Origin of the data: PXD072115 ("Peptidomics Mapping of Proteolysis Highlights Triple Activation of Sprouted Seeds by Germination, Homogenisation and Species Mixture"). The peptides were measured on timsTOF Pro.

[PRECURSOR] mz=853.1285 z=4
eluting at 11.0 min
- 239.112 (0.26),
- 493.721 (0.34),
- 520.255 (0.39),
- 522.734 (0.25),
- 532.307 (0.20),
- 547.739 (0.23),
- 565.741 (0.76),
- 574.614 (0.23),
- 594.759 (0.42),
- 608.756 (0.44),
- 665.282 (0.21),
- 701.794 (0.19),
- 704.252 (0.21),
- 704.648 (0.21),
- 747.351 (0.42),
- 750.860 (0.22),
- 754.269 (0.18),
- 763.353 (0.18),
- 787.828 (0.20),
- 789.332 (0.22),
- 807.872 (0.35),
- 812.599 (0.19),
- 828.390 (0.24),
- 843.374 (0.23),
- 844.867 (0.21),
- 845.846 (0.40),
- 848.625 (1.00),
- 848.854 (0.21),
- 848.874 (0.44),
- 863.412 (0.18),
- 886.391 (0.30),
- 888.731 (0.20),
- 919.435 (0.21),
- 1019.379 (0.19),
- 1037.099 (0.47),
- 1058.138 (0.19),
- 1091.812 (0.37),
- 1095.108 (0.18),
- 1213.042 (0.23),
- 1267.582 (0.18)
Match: HTTSYGTHTGSGGGTGDDYGTHNTRGGGGMTGAVGK
Reliability: 60%
Measured neutral mass: 3408.485 Da
Assigned peaks:
  848.625 prec-H2O^4+
  565.741 b11^2+
  848.874 prec-NH3^4+
  493.721 b9^2+
  239.112 b2
  750.860 y16^2+
  532.307 y6
  787.828 b17^2+
  701.794 b15^2+